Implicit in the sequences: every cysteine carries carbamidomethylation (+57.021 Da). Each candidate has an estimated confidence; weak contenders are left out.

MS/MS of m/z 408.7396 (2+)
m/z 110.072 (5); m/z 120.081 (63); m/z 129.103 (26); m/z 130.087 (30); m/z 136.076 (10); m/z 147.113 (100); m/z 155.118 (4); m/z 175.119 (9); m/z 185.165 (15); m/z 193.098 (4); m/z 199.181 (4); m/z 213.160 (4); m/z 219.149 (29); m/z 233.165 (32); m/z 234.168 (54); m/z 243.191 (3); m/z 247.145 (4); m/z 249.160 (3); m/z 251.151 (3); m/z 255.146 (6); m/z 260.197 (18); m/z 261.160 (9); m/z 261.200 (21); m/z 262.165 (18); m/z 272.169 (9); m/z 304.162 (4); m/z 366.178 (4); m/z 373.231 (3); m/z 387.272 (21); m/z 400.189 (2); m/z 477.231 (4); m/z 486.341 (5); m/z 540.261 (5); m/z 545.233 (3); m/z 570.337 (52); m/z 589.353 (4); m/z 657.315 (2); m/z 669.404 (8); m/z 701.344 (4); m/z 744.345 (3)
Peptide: FVGQIPR
Estimated confidence: low
Lower-ranked matches: FVGQLPR (low)
Leucine and isoleucine cannot be told apart here.
Precursor neutral mass: 815.465 Da
Assigned peaks, assuming the first:
mz,ion
120.081,imm F
175.119,y1
219.149,a2
247.145,b2
255.146,y2-NH3
272.169,y2
304.162,b3
570.337,y5
669.404,y6

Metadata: Recorded for this sample: organism: Gallus gallus; fraction: high-pH fraction 7. Digestion protease: trypsin. The instrument was Q Exactive, and the fragmentation method was HCD.